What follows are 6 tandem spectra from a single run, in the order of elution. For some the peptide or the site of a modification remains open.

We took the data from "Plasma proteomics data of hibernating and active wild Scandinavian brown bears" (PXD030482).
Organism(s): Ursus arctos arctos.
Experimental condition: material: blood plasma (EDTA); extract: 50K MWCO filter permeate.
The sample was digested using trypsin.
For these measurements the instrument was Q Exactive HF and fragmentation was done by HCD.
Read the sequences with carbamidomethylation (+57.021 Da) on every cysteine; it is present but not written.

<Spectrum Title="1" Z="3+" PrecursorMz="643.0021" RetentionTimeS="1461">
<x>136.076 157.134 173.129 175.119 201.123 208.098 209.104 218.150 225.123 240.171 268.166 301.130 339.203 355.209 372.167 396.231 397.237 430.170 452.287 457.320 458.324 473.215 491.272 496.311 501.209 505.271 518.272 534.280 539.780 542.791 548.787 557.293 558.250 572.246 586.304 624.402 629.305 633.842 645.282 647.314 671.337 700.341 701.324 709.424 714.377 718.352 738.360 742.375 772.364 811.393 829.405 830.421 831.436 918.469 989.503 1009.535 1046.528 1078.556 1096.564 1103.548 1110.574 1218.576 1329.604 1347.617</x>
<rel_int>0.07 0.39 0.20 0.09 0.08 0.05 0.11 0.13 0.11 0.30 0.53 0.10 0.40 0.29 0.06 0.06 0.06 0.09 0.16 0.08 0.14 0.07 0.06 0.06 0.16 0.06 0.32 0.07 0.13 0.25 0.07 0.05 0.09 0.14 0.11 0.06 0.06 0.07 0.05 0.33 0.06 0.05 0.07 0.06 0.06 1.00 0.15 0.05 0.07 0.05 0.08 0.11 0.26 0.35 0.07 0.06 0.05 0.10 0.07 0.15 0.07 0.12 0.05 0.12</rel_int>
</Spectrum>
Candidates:
1. [+26.0157]-LQALKEDGGASLAEYHAK, 90%
Theoretical neutral mass: 1925.9847 Da; Share of listed intensity explained: 70%; Neutral mass: 1925.984 Da
Matched peaks: 136.076 [imm Y], 201.123 [y2-NH3], 209.104 [int HA], 218.150 [y2], 240.171 [a2], 268.166 [b2], 301.130 [int YH], 339.203 [b3], 355.209 [y3], 372.167 [int YHA], 430.170 [int EYH], 452.287 [b4], 501.209 [int AEYH], 505.271 [b10++], 518.272 [y4], 539.780 [b11-H2O++], 548.787 [b11++], 629.305 [y5-H2O], 647.314 [y5], 700.341 [y6-H2O], 701.324 [y6-NH3], 709.424 [b6], 718.352 [y6], 738.360 [y14++], 830.421 [y16++], 831.436 [y7], 918.469 [y8], 989.503 [y9], 1009.535 [b10], 1046.528 [y10], 1078.556 [b11-H2O], 1096.564 [b11], 1103.548 [y11], 1218.576 [y12], 1329.604 [y13-H2O], 1347.617 [y13]

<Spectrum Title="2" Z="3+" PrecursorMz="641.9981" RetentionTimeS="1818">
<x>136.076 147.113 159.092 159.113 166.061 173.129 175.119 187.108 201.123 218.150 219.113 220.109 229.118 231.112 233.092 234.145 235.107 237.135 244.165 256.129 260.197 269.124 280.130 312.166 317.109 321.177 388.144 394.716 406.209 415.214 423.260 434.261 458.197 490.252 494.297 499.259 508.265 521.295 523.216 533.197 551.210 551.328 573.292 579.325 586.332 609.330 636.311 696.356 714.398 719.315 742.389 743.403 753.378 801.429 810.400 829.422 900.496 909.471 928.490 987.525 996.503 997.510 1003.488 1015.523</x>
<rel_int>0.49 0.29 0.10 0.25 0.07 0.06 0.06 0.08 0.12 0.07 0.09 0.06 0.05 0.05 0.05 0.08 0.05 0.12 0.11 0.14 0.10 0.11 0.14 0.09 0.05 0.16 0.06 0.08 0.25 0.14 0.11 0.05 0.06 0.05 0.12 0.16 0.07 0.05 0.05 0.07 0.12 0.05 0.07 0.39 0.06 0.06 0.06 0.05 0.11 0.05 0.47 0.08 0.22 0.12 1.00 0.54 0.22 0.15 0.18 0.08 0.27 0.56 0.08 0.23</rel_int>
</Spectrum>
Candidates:
1. [+26.0157]-ERPGLYSVSVGGSDAYIK, 80%
Neutral mass: 1922.972 Da
Matched peaks: 136.076 [imm Y], 147.113 [y1], 159.113 [int SV-CO], 187.108 [int SV], 235.107 [int AY], 260.197 [y2], 312.166 [b2], 317.109 [int GGSD], 406.209 [b7-H2O++], 415.214 [b7++], 423.260 [y3], 494.297 [y4], 499.259 [b9-H2O++], 508.265 [b9++], 551.328 [a5], 579.325 [b5], 609.330 [y5], 696.356 [y6], 714.398 [a6], 742.389 [b6], 753.378 [y7], 801.429 [a7], 810.400 [y8], 829.422 [b7], 900.496 [a8], 909.471 [y9], 928.490 [b8], 987.525 [a9], 996.503 [y10], 997.510 [b9-H2O], 1015.523 [b9]

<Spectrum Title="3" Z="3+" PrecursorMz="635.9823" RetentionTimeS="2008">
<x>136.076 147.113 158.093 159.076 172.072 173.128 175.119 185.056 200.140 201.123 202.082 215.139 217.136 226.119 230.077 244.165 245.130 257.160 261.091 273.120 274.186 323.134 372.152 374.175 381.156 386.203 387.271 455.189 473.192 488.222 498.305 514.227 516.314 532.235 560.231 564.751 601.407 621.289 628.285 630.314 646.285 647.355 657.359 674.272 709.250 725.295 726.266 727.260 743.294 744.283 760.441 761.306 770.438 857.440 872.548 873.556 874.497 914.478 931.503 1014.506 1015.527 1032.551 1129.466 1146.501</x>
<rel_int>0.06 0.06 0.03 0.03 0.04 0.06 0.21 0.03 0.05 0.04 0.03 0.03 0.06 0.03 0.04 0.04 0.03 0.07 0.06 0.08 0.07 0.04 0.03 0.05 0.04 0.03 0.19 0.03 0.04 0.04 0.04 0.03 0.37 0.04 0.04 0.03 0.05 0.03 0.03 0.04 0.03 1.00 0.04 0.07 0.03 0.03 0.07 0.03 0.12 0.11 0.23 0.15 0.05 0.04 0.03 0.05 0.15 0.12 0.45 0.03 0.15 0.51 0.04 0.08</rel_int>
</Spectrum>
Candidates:
1. N[+0.9840]NKDSNSLTGNIMEIVR, 50%
2. NN[+0.9840]KDSNSLTGNIMEIVR, 50%
Neutral mass: 1904.925 Da
Matched peaks for the leading candidate: 158.093 [y1-NH3], 159.076 [int TG], 172.072 [int GN], 173.128 [int SL-CO], 175.119 [y1], 201.123 [int SL], 202.082 [a2], 215.139 [int LT], 217.136 [int IM-CO], 230.077 [b2], 245.130 [int IM], 257.160 [y2-NH3], 261.091 [int ME], 273.120 [int TGN], 274.186 [y2], 372.152 [b7-H2O++], 374.175 [int IME], 381.156 [b7++], 386.203 [int LTGN], 387.271 [y3], 455.189 [b4-H2O], 488.222 [b9++], 498.305 [y4-H2O], 516.314 [y4], 532.235 [a5], 560.231 [b5], 564.751 [b11-H2O++], 621.289 [b12-H2O++], 647.355 [y5], 674.272 [b6], 743.294 [b7-H2O], 744.283 [b7-NH3], 760.441 [y6], 761.306 [b7], 914.478 [y8-NH3], 931.503 [y8], 1015.527 [y9-NH3], 1032.551 [y9], 1129.466 [b11-NH3], 1146.501 [b11]

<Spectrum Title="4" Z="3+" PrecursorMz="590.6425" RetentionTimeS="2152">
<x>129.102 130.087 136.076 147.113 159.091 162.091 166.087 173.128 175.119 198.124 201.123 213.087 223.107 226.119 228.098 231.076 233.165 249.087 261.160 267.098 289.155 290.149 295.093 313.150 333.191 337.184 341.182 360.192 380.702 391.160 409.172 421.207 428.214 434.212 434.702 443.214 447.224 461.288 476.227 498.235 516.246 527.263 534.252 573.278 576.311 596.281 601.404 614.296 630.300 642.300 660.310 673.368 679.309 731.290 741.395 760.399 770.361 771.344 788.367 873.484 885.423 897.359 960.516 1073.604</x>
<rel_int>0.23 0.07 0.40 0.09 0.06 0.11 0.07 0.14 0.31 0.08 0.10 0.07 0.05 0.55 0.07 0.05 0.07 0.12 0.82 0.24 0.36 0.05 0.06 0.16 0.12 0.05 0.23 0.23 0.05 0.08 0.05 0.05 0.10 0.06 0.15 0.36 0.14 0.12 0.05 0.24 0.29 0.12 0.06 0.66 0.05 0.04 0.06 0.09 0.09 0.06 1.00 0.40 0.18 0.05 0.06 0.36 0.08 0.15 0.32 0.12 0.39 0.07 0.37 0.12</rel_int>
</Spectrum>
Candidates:
1. [+26.0157]-YVASSYLSLSPDKWK, 85%
Theoretical neutral mass: 1768.9036 Da; Share of listed intensity explained: 48%; Neutral mass: 1768.906 Da
Matched peaks: 129.102 [y1-H2O], 130.087 [y1-NH3], 136.076 [imm Y], 147.113 [y1], 159.091 [imm W], 162.091 [a1], 173.128 [int LS-CO], 201.123 [int LS], 213.087 [int PD], 261.160 [a2], 289.155 [b2], 333.191 [y2], 337.184 [y5++], 341.182 [int PDK], 360.192 [b3], 380.702 [y6++], 409.172 [int ASSY], 428.214 [int SPDK], 447.224 [b4], 461.288 [y3], 516.246 [b5-H2O], 527.263 [int PDKW], 534.252 [b5], 576.311 [y4], 673.368 [y5], 679.309 [b6-H2O], 760.399 [y6], 873.484 [y7], 960.516 [y8], 1073.604 [y9]

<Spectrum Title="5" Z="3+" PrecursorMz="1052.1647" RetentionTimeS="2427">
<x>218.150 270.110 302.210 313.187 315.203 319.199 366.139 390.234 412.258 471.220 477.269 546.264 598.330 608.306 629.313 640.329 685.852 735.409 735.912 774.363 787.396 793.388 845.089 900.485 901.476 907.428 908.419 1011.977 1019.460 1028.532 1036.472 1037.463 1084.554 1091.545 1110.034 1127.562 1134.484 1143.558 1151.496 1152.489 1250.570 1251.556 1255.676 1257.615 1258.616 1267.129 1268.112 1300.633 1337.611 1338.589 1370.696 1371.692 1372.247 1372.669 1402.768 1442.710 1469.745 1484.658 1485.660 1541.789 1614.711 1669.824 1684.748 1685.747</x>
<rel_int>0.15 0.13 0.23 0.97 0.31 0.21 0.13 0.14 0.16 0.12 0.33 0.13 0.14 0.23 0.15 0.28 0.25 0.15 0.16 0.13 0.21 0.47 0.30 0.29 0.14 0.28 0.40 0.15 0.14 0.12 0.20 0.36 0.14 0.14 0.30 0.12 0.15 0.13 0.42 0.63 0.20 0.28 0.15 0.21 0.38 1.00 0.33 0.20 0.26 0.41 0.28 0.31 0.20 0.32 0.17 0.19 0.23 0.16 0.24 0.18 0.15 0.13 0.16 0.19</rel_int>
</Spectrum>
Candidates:
1. KDPEGLFLQDNIVAEFSVDEN[+0.9840]GQMSATAK, 98%
Formula: C136H212N34O50S; Theoretical neutral mass: 3153.4812 Da; Share of listed intensity explained: 51%; Neutral mass: 3153.472 Da
Matched peaks: 218.150 [y2], 313.187 [a3], 319.199 [y3], 390.234 [y4], 471.220 [int LQDN], 477.269 [y5], 608.306 [y6], 629.313 [b11++], 640.329 [b6], 685.852 [b12++], 787.396 [b7], 793.388 [y8], 900.485 [b8], 908.419 [y9], 1019.460 [y10-H2O], 1028.532 [b9], 1037.463 [y10], 1134.484 [y11-H2O], 1143.558 [b10], 1152.489 [y11], 1251.556 [y12], 1257.615 [b11], 1338.589 [y13], 1370.696 [b12], 1371.692 [b12 isotope], 1469.745 [b13], 1485.660 [y14], 1614.711 [y15], 1669.824 [b15], 1685.747 [y16]

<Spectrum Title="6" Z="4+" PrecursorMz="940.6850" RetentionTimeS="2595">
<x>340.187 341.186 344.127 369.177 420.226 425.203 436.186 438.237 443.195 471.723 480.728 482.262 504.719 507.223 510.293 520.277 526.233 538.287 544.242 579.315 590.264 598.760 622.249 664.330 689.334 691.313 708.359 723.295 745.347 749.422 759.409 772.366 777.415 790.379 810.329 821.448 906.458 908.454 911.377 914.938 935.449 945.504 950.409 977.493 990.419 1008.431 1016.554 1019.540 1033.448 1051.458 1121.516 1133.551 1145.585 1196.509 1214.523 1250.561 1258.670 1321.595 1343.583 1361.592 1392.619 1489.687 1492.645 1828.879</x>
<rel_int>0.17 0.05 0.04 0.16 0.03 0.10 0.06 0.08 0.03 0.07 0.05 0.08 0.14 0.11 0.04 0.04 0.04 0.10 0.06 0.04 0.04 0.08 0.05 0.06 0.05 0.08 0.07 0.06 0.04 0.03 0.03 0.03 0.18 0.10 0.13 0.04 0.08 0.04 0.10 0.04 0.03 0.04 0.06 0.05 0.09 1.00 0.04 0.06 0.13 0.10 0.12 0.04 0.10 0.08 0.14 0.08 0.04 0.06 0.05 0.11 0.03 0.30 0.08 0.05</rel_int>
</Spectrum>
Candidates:
1. TPMDVFVCTYFMPAAPTPELPAAELPTSTDACEK picked at isotope +2, 99%
Formula: C166H253N37O54S4; Theoretical neutral mass: 3756.7071 Da; Share of listed intensity explained: 77%; Neutral mass: 3758.711 Da (M+2 peak)
Matched peaks: 340.187 [int PEL], 344.127 [int PMD], 369.177 [int PAAE], 425.203 [int PTPE], 436.186 [y3], 438.237 [int PAAPT], 443.195 [int PMDV], 482.262 [int PAAEL], 504.719 [y9++], 507.223 [y4], 526.233 [b5-H2O], 538.287 [int PTPEL], 544.242 [b5], 579.315 [int PELPAA], 590.264 [int PMDVF], 622.249 [y5], 689.334 [int PMDVFV], 691.313 [b6], 723.295 [y6], 745.347 [y14++], 772.366 [b7-H2O], 790.379 [b7], 810.329 [y7], 911.377 [y8], 914.938 [y17++], 950.409 [b8], 990.419 [y9-H2O], 1008.431 [y9], 1033.448 [b9-H2O], 1051.458 [b9], 1121.516 [y10], 1133.551 [y22++], 1196.509 [b10-H2O], 1214.523 [b10], 1250.561 [y11], 1321.595 [y12], 1343.583 [b11-H2O], 1361.592 [b11], 1489.687 [y14], 1492.645 [b12], 1828.879 [y17]